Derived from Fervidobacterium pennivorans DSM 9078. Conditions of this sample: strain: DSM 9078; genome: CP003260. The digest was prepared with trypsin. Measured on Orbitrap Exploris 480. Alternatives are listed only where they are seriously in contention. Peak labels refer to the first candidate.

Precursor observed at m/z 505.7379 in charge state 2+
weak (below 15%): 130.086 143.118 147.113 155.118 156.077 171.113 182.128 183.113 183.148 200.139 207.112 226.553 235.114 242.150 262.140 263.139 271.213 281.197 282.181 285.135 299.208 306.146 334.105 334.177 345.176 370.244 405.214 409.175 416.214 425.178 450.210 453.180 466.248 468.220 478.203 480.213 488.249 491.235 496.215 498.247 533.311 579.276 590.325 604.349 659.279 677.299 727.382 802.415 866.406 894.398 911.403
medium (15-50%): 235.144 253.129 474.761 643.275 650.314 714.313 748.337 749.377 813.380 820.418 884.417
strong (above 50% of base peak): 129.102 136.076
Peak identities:
ion	m/z
y1 +H	156.077
y2 +P	253.129
y4 +TH	491.235
y6 +GE	677.299
y7 +A	748.337
y8 +Y	911.403
b2 +VY	263.139
b3 +A	334.177
a2	235.144
int GETH	425.178
immonium Y	136.076
Peptide matches: {"VYAGETHPH": "99%"}
Modifications: none
Chemical formula: C45H63N13O14
Monoisotopic mass: 1009.4617 Da
Share of listed intensity explained: 26%
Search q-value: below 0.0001
Protein match: Large ribosomal subunit protein uL13 (rplM, H9U9R4)
Taxon: Fervidobacterium pennivorans
Order taken from the database: G4-E5, T6-H7